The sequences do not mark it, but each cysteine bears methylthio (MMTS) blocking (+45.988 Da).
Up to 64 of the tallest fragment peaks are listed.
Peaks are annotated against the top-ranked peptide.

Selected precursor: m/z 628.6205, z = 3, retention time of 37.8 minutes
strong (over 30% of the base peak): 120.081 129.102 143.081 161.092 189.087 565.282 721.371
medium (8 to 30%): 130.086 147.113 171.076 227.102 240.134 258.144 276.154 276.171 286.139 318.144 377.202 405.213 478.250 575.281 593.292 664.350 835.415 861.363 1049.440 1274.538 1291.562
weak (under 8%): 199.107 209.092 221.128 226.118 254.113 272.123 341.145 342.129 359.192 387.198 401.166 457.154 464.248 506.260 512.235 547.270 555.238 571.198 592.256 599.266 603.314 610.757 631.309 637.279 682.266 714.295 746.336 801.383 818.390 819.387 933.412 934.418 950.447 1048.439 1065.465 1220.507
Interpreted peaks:
- y1, 147.113
- y2, 276.154
- y3, 377.202
- y4, 478.250
- y5, 565.282
- y6, 664.350
- y7, 721.371
- y8, 835.415
- y9, 950.447
- y10, 1065.465
- y12, 1291.562
- b2, 189.087
- b4, 464.248
- b5, 593.292
- b7, 819.387
- b8, 934.418
- b9, 1049.440
- b11, 1220.507
- b11++, 610.757
- y1-H2O, 129.102
- y1-NH3, 130.086
- y2-H2O, 258.144
- y3-H2O, 359.192
- y5-H2O, 547.270
- y8-NH3, 818.390
- y9-NH3, 933.412
- y10-NH3, 1048.439
- y12-NH3, 1274.538
- y12-H2O++, 637.279
- b2-H2O, 171.076
- b3-H2O, 318.144
- b5-H2O, 575.281
- b7-H2O, 801.383
- a2, 161.092
- EP-CO internal, 199.107
- EP-H2O internal, 209.092
- EP internal, 227.102
- FK internal, 276.171
- PED internal, 342.129
- FKE internal, 405.213
- PEDD internal, 457.154
- TFKE internal, 506.260
- PEDDN internal, 571.198
- imm(F), 120.081
Sequences that fit:
1. STFKEPEDDNGVSTTEK (secure)
Formula: C78H122N20O34; Theoretical neutral mass: 1882.8432 Da; Precursor mass error: -1.9 ppm; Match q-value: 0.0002; Source protein: Putative rRNA methyltransferase (AXG93_1774s1070, A0A176W1Q6); Observed mass: 1882.840 Da; Peptide ends: one end was not made by the enzyme

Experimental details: The analysed material came from Marchantia polymorpha. Enzyme: trypsin. Instrument and fragmentation method: Orbitrap Exploris 480, HCD.